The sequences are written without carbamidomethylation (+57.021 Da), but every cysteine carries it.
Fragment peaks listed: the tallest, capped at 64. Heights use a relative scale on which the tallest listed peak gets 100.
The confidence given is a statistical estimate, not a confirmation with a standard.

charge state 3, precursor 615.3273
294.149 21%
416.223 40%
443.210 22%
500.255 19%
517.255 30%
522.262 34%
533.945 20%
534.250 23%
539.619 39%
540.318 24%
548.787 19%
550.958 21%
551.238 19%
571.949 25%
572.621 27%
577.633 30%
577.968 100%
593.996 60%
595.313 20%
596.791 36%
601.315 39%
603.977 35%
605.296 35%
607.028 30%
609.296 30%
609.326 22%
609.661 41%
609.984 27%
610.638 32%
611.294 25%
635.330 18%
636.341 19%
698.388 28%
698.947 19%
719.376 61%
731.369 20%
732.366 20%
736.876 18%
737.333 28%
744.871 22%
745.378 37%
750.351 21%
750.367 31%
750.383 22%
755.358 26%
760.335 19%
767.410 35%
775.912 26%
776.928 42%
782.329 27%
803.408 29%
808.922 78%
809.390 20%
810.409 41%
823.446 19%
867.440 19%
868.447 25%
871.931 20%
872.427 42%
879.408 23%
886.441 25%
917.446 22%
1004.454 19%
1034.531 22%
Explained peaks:
- 294.15: y2 +M(+15.99)K
- 522.26: y4 +DL
- 886.44: y7 +HNI
- 517.26: y8^2 +F
- 744.87: y12^2
- 808.92: y13^2 +K
- 539.62: y13^3
- 577.63: y14^3 +N
- 698.39: b6
- 719.38: b12^2
- 775.91: b13^2 +L
- 731.37: y6-H2O
- 732.37: y6-NH3
- 868.45: y7-H2O
- 776.93: y13-CH4SO^2
- 767.41: b13-NH3^2
- 594.00: p-CH4SO^3
- 609.33: p-H2O^3
- 609.66: p-NH3^3
- 745.38: y12^2 13C
ID: LNKDNLLFHNIDLM(+15.99)K (prob. 99%)
Elemental formula: C82H134N22O24S | Monoisotopic mass: 1842.9662 Da | Precursor mass error: -3.3 ppm | Share of listed intensity explained: 37% | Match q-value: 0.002 | From protein: Arginine decarboxylase (speA, A0AAC9D535) | Residues: 22-36 | Order taken from the database: D4-L6, H9-I11, M14-K15

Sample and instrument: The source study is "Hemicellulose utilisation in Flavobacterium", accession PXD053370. Sampled organism(s): Flavobacterium sp. F52. The protease used was trypsin. The spectra were recorded on Orbitrap Fusion.